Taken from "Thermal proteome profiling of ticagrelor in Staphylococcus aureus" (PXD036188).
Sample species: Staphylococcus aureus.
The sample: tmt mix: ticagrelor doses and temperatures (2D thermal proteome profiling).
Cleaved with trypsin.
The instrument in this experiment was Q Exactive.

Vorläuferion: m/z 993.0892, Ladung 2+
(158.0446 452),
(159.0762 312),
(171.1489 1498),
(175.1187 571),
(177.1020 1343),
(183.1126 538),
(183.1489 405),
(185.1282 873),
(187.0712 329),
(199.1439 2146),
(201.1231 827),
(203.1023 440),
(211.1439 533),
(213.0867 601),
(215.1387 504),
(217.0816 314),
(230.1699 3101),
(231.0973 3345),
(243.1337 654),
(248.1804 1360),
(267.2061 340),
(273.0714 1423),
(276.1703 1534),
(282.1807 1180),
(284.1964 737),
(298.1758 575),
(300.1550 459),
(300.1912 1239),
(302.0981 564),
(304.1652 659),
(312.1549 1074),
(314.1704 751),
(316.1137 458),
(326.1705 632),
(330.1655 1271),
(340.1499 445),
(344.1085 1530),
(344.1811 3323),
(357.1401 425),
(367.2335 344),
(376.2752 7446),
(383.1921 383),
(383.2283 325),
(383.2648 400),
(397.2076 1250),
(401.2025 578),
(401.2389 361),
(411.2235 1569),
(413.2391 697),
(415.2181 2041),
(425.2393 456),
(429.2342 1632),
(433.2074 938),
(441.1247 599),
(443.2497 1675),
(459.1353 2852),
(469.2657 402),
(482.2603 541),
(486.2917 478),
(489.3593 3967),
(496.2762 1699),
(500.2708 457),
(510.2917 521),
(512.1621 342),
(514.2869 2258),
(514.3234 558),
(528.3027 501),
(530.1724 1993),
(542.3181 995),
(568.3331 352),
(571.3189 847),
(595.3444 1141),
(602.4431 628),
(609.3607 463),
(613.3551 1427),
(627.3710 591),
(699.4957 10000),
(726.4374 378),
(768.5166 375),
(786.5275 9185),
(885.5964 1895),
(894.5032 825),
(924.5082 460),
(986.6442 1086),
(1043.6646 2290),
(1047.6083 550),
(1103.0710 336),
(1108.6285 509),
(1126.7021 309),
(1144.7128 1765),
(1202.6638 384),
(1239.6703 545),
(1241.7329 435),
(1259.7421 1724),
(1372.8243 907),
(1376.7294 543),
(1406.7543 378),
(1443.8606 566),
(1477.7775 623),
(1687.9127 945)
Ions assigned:
y1+ +K(tmt)	376.2752
y2+ +L	489.3593
y3+ +L	602.4431
y4+ +P	699.4957
y5+ +S	786.5275
y6+ +V	885.5964
y7+ +T	986.6442
y8+ +G	1043.6646
y9+ +T	1144.7128
y10+ +D	1259.7421
y11+ +L	1372.8243
y12+ +A	1443.8606
b2+ +VV	199.1439
b3+ +T	300.1912
b4+ +E	429.2342
b5+ +L	542.3181
b6+ +A	613.3551
b7+ +L	726.4374
y5-H2O+	768.5166
y9-H2O+	1126.7021
y10-H2O+	1241.7329
b3-H2O+	282.1807
b4-H2O+	411.2235
b6-H2O+	595.3444
b9-H2O+	924.5082
a2+	171.1489
a4+	401.2389
a5+	514.3234
int. TG	159.0762
int. VT-H2O	183.1126
int. PL-CO	183.1489
int. LA	185.1282
int. VT	201.1231
int. TE-CO	203.1023
int. PL	211.1439
int. TE-H2O	213.0867
int. EL-CO	215.1387
int. DT	217.0816
int. TE	231.0973
int. EL	243.1337
int. SPL	298.1758
int. ALD	300.1550
int. VTE-H2O	312.1549
int. ELA	314.1704
int. TEL-H2O	326.1705
int. VTE	330.1655
int. TEL	344.1811
int. ALDT	401.2025
int. LALD	413.2391
int. TELA	415.2181
int. VTEL	443.2497
cleaved tag	230.1699
Sequence: VVTELALDTGTVSPLLK(tmt), high
Modifications: a TMT 6/10/11-plex tag on K17
Monoisotopic mass: 1984.1659 Da
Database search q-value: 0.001
Source protein: HTH-type transcriptional regulator MgrA (mgrA, P0C1S0)
Position in protein: 58-74
Observed mass: 1984.164 Da
Order not fixed by the main ion series: none